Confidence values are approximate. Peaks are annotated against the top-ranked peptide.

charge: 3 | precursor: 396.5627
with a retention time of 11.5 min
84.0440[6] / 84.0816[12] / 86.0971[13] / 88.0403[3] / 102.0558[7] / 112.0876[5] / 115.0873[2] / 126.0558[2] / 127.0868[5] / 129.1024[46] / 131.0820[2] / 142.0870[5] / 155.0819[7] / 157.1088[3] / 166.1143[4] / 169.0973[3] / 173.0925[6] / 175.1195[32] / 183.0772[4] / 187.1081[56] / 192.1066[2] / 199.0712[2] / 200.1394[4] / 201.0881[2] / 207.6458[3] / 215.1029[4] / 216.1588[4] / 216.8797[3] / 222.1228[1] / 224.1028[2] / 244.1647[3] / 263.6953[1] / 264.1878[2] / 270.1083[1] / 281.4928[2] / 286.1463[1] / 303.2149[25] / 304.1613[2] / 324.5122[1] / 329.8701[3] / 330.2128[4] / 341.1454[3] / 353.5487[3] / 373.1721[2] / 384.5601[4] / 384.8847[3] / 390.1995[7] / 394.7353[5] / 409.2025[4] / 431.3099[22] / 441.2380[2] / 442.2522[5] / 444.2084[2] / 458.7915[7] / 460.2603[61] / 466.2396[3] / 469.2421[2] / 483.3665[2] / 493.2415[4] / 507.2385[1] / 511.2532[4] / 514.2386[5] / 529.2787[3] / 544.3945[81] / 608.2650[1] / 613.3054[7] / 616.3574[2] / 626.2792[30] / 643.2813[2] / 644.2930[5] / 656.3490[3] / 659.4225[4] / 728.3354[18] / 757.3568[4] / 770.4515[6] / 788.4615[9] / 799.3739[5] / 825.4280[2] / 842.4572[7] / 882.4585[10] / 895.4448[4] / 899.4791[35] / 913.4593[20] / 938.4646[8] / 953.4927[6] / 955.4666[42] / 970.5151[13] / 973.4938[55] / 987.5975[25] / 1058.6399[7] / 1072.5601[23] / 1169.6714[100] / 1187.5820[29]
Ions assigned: [(84.04, "Imm-E-H2O"), (84.08, "Imm-K-NH3"), (86.10, "Imm-L/I"), (88.04, "Imm-D"), (102.06, "a1"), (112.09, "Imm-R-NH3"), (157.11, "y1-H2O"), (173.09, "a2"), (175.12, "y1"), (183.08, "b2-H2O"), (201.09, "b2"), (207.65, "y3-NH3++"), (216.16, "y3++"), (264.19, "y4-NH3++"), (303.21, "y2"), (329.87, "y8+++"), (330.21, "y5++"), (353.55, "y9+++"), (373.17, "KED internal"), (394.74, "y6++"), (431.31, "y3"), (444.21, "AKED internal"), (511.25, "b5-H2O"), (544.39, "y4"), (626.28, "b6-H2O"), (644.29, "b6"), (659.42, "y5"), (770.45, "y6-H2O"), (788.46, "y6"), (987.60, "y8"), (1058.64, "y9")]
Hits:
  EAAKEDLKKR (prob. 99%)
PTMs: none
Explained intensity: 34%
Cleavages seen: 8 of 9
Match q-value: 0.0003
Observed mass: 1186.666 Da
Order not shown by the fragments: A3-K4

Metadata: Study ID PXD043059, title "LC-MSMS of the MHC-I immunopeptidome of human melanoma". The sample was obtained from Homo sapiens. Note that the peptides were measured with no protease digestion. Analysis was carried out on orbitrap.